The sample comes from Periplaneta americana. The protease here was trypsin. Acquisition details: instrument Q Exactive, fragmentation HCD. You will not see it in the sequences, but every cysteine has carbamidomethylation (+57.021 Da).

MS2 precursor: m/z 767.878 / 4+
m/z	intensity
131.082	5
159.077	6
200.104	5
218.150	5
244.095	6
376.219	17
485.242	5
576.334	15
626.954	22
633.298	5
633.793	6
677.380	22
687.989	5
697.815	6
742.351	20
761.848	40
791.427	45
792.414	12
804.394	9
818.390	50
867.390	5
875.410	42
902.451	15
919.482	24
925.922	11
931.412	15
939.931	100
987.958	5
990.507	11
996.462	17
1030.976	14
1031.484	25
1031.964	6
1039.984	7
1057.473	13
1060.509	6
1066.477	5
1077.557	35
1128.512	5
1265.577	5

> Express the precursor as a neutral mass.
Multiplying (m/z − 1.00728) by 4 gives a neutral mass of 3067.483 Da.

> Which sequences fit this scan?
RQAEQELSDAHEQLNELSAQNTSISAAK, probability 99%

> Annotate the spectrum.
939.931 b_16^2
818.390 b_14^2
791.427 y_8
875.410 b_15^2
761.848 b_13^2
1077.557 y_11
1031.484 b_18-NH3^2
919.482 y_9
677.380 y_7
626.954 b_16^3
742.351 b_6
996.462 b_17^2
376.219 y_4
902.451 y_17^2
576.334 y_6
931.412 b_16-NH3^2
1030.976 b_18-H2O^2
1057.473 b_9
990.507 y_10
1039.984 b_18^2
244.095 int. NE
1060.509 y_11-NH3
697.815 b_12^2
159.077 int. SA
218.150 y_2
987.958 b_17-NH3^2
1265.577 b_11
200.104 int. QA
131.082 int. SA-CO
633.298 b_11^2
485.242 b_4
1128.512 b_10

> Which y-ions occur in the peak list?
y2, y4, y6, y7, y8, y9, y10, y11 and y17.

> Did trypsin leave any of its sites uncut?
Count: 1. Location: after R1.